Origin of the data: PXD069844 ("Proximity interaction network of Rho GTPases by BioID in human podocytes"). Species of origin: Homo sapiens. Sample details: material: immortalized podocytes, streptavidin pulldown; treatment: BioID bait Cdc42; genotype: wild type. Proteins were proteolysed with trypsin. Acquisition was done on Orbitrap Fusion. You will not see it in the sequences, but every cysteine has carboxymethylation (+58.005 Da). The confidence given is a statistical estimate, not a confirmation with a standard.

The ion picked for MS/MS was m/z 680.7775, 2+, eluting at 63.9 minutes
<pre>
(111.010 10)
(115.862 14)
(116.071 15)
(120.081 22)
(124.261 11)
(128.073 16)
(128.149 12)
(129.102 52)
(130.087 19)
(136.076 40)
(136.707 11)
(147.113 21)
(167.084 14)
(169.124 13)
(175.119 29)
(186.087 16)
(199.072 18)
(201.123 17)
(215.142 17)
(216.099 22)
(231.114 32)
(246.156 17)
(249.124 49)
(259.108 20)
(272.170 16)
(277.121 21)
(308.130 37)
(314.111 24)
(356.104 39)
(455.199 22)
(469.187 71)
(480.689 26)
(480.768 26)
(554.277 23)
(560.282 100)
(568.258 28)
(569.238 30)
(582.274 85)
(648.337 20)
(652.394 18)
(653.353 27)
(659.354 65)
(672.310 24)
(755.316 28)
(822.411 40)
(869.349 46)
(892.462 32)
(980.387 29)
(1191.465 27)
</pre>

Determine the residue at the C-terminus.
Residue: lysine (K).

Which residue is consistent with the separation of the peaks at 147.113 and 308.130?
The distance between the peaks is 161.017, which fits the residue mass of cysteine (C) with carboxymethylation, 161.015.

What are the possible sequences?
EFSQNGENFCK (confidence 0.99)

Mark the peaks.
y1 at 147.11 | y2 at 308.13 | y3 at 455.20 | y4 at 569.24 | y6 at 755.32 | y7 at 869.35 | b2 at 277.12 | y1-18 at 129.10 | y1-17 at 130.09 | y8-17 at 980.39 | b2-18 at 259.11 | a2 at 249.12 | imm F at 120.08

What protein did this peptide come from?
Nostrin (NOSTRIN, Q8IVI9), residues 19 to 29.

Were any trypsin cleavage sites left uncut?
Zero missed sites.